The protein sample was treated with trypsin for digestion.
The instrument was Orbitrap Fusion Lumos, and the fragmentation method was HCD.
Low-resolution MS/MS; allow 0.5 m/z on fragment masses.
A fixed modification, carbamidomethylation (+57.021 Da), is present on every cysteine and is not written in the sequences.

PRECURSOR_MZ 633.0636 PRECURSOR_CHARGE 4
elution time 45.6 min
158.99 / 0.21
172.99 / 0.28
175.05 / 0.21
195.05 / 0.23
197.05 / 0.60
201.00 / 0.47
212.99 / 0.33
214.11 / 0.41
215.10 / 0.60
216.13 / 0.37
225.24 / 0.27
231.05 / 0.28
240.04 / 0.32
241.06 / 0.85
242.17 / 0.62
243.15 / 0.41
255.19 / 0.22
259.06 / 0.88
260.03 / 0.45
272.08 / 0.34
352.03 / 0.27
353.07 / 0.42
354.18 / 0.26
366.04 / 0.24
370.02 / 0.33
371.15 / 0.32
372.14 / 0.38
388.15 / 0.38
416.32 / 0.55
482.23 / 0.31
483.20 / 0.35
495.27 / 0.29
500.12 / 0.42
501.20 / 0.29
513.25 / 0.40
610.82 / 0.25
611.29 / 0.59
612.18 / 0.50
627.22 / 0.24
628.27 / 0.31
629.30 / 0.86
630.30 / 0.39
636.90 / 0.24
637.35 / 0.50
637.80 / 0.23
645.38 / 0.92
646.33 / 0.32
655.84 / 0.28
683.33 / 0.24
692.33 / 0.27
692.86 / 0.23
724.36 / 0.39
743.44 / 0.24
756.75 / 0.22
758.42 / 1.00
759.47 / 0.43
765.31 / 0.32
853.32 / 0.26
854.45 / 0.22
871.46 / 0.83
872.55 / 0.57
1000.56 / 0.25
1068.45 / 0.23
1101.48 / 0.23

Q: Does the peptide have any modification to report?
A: The answer is no.

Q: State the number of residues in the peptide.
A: Number of residues: 21.

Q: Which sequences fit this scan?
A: QLEEELEEEQGNTELINDRLK
Confidence: 0.99

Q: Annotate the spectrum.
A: a2+ 214.11 | y3+ 416.32 | b4-H2O+ 482.23 | b5-H2O+ 611.29 | b5+ or b10++ 629.30 | y11++ 636.90 | y5+ 645.38 | y5+ isotope 646.33 | b6-H2O+ 724.36 | y6+ 758.42 | y6+ isotope 759.47 | b13++ or y13++ 765.31 | b7-H2O+ 853.32 | b7+ or y7+ 871.46 | y8+ 1000.56 | a9+ or y9+ 1101.48

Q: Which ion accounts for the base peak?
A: The peak at m/z 758.42 comes from y6+, that is, the last 6 residues (INDRLK), charge 1+.

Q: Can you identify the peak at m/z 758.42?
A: The identity of the m/z 758.42 peak is y6+: the last 6 residues (INDRLK), charge 1+.